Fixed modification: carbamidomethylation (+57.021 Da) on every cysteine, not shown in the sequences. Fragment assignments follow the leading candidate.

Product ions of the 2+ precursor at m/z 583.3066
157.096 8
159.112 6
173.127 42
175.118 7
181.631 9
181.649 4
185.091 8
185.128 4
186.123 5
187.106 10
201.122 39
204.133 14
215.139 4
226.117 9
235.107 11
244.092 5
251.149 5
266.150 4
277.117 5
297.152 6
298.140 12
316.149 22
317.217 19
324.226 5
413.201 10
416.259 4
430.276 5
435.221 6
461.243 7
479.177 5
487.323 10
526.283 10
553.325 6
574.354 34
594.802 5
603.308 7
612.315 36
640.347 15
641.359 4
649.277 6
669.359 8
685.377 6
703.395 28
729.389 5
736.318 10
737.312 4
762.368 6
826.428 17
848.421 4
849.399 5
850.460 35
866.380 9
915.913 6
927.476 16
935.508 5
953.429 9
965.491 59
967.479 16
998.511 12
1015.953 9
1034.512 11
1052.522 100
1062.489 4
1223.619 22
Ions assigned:
ion	m/z
a2	173.127
y2-H2O	186.123
y2-NH3	187.106
b2	201.122
y2	204.133
internal FE	277.117
b3-H2O	298.140
b3	316.149
y3	317.217
internal SDFE	479.177
y5	487.323
y6	574.354
y7	703.395
b7	736.318
b8	849.399
y8	850.460
y9	965.491
y10-H2O	1034.512
y10	1052.522
ID: ISDFESGLLGK
Posterior probability: 99%
PTMs: none | Elemental formula: C52H84N12O18 | Theoretical neutral mass: 1164.6027 Da | Error: -3.4 ppm | Backbone bonds with an ion: 9 of 10 | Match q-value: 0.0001 | Protein: ERAD-associated E3 ubiquitin-protein ligase component HRD3 (HRD3, Q05787) | Species: Saccharomyces cerevisiae

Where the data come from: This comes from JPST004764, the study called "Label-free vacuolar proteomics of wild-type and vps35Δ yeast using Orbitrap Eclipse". The sample is from Saccharomyces cerevisiae. Experimental condition: strain: BY4741; material: isolated vacuoles; genotype: vps35 deletion; time: stationary phase. Proteolysis: trypsin. How were the spectra acquired? On Orbitrap Eclipse, using HCD.